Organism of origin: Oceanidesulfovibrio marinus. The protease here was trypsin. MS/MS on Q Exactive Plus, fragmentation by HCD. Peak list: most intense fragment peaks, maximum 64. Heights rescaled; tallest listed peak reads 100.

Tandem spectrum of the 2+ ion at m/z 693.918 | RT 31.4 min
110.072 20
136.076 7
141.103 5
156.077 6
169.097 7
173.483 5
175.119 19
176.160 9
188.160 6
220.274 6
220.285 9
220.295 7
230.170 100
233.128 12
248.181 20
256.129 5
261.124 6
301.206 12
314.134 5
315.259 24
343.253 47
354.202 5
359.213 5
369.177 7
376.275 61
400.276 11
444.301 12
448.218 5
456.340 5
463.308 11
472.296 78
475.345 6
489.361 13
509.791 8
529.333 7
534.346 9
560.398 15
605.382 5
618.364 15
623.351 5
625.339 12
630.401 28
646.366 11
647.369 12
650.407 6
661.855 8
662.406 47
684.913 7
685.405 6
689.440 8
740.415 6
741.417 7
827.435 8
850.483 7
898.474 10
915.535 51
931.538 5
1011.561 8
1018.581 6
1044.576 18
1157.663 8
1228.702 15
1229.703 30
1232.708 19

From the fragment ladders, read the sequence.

At charge 2+, a precursor m/z of 693.918 gives a neutral mass of 1385.821 Da.

y series, reading in from the C-terminus, initial value water plus a proton (19.018):
y1 376.275: +357.257 = K(+229.16)
y2 489.361: +113.086 = L/I
y3 560.398: +71.037 = A
y4 689.440: +129.042 = E
y6 915.535: +226.095 = a gap, perhaps E + P
y7 1044.576: +129.041 = E
Interval from the last y ion to the full peptide (MH+): 342.25 = L/I with the terminal +229.16

b ladder as read from the N-terminus, with a proton (1.007) as the base:
b1 343.253: +342.246 = L/I with the terminal +229.16
b2 472.296: +129.043 = E
b? 827.435: +355.139 = a gap (residues unknown)
b? 898.474: +71.039 = A
b? 1011.561: +113.087 = L/I
Step from the final b ion to the whole peptide (MH+ - H2O): 357.26 = K(+229.16)

Reading, N- to C-terminus: [TMT6plex]-LE<gap 226.095>EALK[TMT6plex] (unresolved stretches are given as masses). Read L as L or I.

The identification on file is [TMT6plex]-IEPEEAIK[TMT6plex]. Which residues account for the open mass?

The gap of 226.095 is PE, calculated 226.095.
Calculated mass 1385.817 Da; observed 1385.821 Da.

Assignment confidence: 99%
Fragment ions: whole tag 230.170 | a1 315.259 | b1 343.253 | y1 376.275 | a2 444.301 | b2 472.296 | y2 489.361 | y3 560.398 | precursor-18(2+) 684.913 | precursor-17(2+) 685.405 | y4 689.440 | b5 827.435 | b6 898.474 | y6 915.535 | b7 1011.561 | y7 1044.576